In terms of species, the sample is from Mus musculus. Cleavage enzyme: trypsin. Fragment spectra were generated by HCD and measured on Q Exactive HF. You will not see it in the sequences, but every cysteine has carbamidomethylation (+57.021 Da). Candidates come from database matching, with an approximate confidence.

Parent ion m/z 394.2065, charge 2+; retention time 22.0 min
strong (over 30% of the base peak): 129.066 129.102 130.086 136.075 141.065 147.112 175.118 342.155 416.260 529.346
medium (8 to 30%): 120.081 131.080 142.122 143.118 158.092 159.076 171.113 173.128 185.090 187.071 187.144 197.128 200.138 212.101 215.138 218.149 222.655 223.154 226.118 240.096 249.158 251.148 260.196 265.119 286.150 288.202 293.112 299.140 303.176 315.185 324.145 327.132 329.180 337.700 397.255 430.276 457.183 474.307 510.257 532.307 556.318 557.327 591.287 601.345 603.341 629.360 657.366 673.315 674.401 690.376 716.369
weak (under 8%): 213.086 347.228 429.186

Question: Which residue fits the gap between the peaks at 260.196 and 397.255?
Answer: The residue matching the gap of 137.059 is histidine (H), residue mass 137.059.

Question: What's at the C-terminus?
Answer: Residue: lysine (K).

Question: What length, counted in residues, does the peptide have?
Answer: Its length is 7 residues.

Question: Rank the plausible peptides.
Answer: ADGFHLK
P(correct): 95%

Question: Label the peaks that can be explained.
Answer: 120.081: imm. F; 129.102: y1-H2O; 130.086: y1-NH3; 147.112: y1; 159.076: a2; 187.071: b2; 260.196: y2; 397.255: y3; 601.345: y5; 716.369: y6

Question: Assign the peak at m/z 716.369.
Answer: For m/z 716.369, the assignment is y6: the last 6 residues (DGFHLK), charge 1+.

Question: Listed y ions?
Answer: y1, y2, y3, y5 and y6.